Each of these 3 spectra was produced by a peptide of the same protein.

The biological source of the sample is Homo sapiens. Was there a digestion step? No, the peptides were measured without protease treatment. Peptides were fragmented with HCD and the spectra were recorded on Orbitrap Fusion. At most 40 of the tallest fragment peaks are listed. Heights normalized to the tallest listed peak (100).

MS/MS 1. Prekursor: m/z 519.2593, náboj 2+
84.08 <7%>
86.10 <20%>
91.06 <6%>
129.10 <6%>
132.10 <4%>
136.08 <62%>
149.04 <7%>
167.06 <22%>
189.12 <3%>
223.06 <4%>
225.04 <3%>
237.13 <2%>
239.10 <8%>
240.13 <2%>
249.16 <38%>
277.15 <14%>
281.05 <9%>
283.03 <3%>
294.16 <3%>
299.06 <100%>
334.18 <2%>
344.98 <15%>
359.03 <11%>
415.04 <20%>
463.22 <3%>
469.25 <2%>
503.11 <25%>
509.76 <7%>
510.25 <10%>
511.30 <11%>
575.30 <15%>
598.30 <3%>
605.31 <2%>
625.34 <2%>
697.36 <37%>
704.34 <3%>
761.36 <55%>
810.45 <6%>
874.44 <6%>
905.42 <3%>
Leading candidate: YLGEGPRM(ox)V
P(correct): 0.99
Assigned peaks: 86.10 (immonium L/I), 136.08 (immonium Y), 249.16 (a2), 277.15 (b2), 334.18 (b3), 463.22 (b4), 510.25 (precursor-H2O²⁺), 511.30 (y5-CH4SO), 575.30 (y5), 697.36 (y7-CH4SO), 704.34 (y6), 761.36 (y7), 810.45 (y8-CH4SO), 874.44 (y8)

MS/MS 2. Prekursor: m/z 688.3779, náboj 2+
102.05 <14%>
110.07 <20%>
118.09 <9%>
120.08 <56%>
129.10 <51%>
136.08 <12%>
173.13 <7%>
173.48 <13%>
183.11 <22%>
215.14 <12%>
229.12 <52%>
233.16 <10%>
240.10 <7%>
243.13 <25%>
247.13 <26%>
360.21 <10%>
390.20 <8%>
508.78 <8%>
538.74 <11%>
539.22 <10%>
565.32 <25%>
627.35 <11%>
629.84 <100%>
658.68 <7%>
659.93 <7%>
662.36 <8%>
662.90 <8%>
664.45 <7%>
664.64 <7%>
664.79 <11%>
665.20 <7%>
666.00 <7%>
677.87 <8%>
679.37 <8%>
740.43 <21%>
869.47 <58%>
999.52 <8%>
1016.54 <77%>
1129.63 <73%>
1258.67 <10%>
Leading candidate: KLQQELEFLEV
P(correct): 0.99
Assigned peaks: 102.05 (immonium E), 118.09 (y1), 120.08 (immonium F), 215.14 (int. EL-CO), 229.12 (y2-H2O), 243.13 (int. EL), 247.13 (y2), 360.21 (y3), 390.20 (int. LEF), 508.78 (b8²⁺), 565.32 (b9²⁺), 627.35 (b5), 629.84 (b10²⁺), 679.37 (precursor-H2O²⁺), 740.43 (b6), 869.47 (b7), 999.52 (b8-NH3), 1016.54 (b8), 1129.63 (b9), 1258.67 (b10)

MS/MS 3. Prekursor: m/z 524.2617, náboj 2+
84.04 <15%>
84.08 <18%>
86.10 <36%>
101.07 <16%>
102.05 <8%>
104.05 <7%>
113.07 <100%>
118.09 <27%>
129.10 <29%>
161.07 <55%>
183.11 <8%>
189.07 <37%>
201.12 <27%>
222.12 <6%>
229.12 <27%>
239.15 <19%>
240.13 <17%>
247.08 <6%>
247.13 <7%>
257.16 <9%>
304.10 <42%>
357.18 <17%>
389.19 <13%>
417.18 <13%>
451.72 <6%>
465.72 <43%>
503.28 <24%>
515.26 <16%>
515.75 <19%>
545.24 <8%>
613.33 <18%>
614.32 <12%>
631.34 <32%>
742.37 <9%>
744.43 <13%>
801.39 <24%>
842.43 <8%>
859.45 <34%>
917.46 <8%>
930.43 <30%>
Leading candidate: GMDIQKQEV
P(correct): 0.99
Assigned peaks: 84.04 (immonium E-H2O), 84.08 (immonium K-NH3), 86.10 (immonium L/I), 101.07 (immonium Q), 102.05 (immonium E), 104.05 (immonium M), 118.09 (y1), 161.07 (a2), 189.07 (b2), 229.12 (y2-H2O), 247.08 (int. MD), 247.13 (y2), 257.16 (int. QK), 304.10 (b3), 357.18 (y3-H2O), 389.19 (a4), 417.18 (b4), 465.72 (b8²⁺), 503.28 (y4), 515.26 (precursor-H2O²⁺), 515.75 (precursor-NH3²⁺), 545.24 (b5), 613.33 (y5-H2O), 614.32 (y5-NH3), 631.34 (y5), 744.43 (y6), 801.39 (b7), 842.43 (y7-NH3), 859.45 (y7), 930.43 (b8)

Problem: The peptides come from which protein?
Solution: 26S proteasome regulatory subunit 6B (PSMC4, P43686).

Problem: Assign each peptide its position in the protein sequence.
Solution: KLQQELEFLEV (46-56), GMDIQKQEV (169-177), YLGEGPRMV (239-247).

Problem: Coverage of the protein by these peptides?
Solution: Together they cover 29 out of 418 residues (7%).